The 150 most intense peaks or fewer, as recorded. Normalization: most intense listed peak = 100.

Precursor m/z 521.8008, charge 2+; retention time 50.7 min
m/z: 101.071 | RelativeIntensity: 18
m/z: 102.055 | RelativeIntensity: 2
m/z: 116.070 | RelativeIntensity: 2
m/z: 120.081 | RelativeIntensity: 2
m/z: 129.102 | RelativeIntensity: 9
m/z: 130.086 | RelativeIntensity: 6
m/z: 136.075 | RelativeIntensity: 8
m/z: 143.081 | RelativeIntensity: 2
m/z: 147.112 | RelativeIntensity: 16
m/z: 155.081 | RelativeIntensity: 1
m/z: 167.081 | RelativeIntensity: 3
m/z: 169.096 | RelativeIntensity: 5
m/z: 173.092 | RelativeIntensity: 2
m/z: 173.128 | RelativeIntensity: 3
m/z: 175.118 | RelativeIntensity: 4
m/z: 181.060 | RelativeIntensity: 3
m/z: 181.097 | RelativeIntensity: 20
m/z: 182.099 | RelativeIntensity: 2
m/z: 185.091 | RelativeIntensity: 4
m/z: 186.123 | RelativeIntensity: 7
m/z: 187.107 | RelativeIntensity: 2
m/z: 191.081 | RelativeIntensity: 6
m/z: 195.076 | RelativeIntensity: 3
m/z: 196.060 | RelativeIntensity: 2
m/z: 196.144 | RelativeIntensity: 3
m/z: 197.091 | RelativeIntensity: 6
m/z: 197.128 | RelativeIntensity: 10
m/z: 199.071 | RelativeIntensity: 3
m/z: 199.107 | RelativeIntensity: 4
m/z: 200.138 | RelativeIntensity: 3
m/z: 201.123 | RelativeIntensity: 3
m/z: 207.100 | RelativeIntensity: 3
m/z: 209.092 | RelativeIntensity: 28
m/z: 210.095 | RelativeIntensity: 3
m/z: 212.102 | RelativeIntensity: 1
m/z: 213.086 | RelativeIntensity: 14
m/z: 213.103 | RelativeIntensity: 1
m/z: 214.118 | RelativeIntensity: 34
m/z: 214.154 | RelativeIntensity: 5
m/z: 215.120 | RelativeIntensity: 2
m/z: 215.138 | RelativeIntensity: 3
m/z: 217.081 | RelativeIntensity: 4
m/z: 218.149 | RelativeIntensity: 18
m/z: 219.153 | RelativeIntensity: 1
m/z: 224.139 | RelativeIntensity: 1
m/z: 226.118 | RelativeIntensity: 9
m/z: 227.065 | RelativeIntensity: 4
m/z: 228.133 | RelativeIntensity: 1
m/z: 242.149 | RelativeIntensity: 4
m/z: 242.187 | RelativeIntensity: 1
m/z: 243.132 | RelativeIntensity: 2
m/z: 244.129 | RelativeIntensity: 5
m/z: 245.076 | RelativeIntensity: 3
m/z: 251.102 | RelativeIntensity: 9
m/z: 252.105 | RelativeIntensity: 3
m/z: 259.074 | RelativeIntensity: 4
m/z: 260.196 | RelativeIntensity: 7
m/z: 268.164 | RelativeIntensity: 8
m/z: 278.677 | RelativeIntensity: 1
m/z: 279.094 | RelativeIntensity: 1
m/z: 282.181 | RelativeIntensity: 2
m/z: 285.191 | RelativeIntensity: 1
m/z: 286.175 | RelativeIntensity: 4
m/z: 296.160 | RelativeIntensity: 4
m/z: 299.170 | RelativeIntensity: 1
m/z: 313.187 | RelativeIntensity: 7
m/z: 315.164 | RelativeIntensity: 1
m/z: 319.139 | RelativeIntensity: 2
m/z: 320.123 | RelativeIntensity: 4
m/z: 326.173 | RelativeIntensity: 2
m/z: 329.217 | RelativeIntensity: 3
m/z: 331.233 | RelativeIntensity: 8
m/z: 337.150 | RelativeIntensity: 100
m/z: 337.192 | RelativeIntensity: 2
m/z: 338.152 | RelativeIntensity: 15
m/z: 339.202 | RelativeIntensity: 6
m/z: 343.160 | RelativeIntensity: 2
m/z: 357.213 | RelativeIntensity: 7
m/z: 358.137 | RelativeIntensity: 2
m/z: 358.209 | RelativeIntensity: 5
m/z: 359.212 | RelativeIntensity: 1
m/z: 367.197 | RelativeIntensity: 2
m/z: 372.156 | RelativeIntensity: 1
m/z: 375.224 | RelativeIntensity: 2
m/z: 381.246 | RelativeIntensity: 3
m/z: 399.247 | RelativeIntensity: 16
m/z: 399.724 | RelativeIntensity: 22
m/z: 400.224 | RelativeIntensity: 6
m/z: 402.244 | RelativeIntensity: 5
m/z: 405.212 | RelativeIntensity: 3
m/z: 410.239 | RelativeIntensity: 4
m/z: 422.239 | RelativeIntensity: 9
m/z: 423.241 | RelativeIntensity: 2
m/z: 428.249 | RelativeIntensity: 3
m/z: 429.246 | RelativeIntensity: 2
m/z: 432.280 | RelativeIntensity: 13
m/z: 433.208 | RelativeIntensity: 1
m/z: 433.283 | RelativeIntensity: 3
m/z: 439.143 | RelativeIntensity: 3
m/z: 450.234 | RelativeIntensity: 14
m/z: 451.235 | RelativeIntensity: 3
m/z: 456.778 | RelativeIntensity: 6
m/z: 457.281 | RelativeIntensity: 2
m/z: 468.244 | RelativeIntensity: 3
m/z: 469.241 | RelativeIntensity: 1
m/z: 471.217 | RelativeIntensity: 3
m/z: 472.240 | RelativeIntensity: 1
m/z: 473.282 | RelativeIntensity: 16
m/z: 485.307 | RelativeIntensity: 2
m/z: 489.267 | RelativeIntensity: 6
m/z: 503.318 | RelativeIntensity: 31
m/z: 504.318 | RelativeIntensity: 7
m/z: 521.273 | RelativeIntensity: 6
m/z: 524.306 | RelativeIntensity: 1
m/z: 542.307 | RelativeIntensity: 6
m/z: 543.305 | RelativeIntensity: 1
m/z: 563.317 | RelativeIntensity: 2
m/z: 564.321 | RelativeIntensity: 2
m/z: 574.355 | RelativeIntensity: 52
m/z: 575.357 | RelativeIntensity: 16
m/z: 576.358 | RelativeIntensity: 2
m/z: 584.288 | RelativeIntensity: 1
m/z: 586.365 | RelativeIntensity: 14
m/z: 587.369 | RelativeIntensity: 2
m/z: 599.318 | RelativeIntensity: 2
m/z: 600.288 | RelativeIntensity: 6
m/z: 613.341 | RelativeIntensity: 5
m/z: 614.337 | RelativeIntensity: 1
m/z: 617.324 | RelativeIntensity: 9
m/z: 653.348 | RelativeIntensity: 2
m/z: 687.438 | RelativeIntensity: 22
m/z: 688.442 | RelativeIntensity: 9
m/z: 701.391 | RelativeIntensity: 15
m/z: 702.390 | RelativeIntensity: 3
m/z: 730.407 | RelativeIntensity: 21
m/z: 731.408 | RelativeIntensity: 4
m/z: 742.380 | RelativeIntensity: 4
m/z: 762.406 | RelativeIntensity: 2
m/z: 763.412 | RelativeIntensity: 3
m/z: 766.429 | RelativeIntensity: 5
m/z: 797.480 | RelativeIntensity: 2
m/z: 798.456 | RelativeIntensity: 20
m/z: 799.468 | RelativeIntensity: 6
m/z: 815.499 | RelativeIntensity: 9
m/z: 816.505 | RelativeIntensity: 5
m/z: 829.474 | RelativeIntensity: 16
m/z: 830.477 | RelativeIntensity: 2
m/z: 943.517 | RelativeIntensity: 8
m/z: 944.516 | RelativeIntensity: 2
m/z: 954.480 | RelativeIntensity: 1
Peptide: VNVLQNDLK (0.99)
Molecular formula: C45H79N13O15
Calculated mass: 1041.5819 Da
Bond coverage: 8 of 8
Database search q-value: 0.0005
Observed mass: 1041.587 Da
Order not fixed by the main ion series: none
Assigned peaks:
147.11	y1
260.20	y2
375.22	y3
489.27	y4
617.32	y5
730.41	y6
829.47	y7
943.52	y8
214.12	b2
313.19	b3
129.10	y1-H2O
130.09	y1-NH3
242.19	y2-H2O
357.21	y3-H2O
472.24	y4-NH3
599.32	y5-H2O
197.09	b2-NH3
296.16	b3-NH3
186.12	a2
285.19	a3
101.07	imm(Q)
215.12	b2 M+1
731.41	y6 M+1
830.48	y7 M+1
944.52	y8 M+1
Likely co-fragmented peptide: EPQLAATLAK, charge 2, m/z 521.30; its peaks: y2 218.15, y3 331.23, y4 432.28, b4 468.24, y5 503.32, y6 574.36, y7 687.44, y8 815.50

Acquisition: Material from Marchantia polymorpha was analysed. Recorded for this sample: run type: fraction series; material: thallus with rhizoids; pooled conditions: Tak-1, Tak-2, Mpfer-1, Mpmri-1; extract: strong cation exchange fractionation; fraction: SCX fraction 5. Cleaved with trypsin. Fragmentation: HCD; instrument: Q Exactive Plus.